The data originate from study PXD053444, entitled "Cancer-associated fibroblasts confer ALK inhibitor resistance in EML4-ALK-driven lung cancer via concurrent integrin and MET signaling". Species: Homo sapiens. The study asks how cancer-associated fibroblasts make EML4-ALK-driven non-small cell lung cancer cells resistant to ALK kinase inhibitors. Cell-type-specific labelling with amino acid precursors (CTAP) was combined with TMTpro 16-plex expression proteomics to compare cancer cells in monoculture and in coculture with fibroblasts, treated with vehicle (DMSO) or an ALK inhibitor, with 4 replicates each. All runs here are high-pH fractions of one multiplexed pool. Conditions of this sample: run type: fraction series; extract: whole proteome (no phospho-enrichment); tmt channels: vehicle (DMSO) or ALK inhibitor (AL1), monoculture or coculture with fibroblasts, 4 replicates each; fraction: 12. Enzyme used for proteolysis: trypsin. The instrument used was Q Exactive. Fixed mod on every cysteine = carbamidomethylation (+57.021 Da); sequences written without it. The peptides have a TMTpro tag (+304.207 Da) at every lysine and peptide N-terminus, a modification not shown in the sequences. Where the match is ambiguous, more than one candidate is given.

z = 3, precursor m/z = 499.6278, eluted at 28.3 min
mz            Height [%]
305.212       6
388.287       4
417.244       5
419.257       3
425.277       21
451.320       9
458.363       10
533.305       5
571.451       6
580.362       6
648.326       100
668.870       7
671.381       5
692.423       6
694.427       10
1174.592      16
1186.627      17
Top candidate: NNDLREK
Assignment confidence: 99%
Modified residues: only the fixed ones
Formula: C51[13C]14H111N15[15N]4O20
Calculated monoisotopic mass: 1495.8604 Da
Mass error: +0.8 ppm
Share of listed intensity explained: 64%
Residues whose order the peaks leave open: L4-R5
Identified fragments: {"whole tag": 305.212, "b_1": 419.257, "y_4 2+": 425.277, "y_1": 451.320, "b_2": 533.305, "y_2": 580.362, "b_3": 648.326}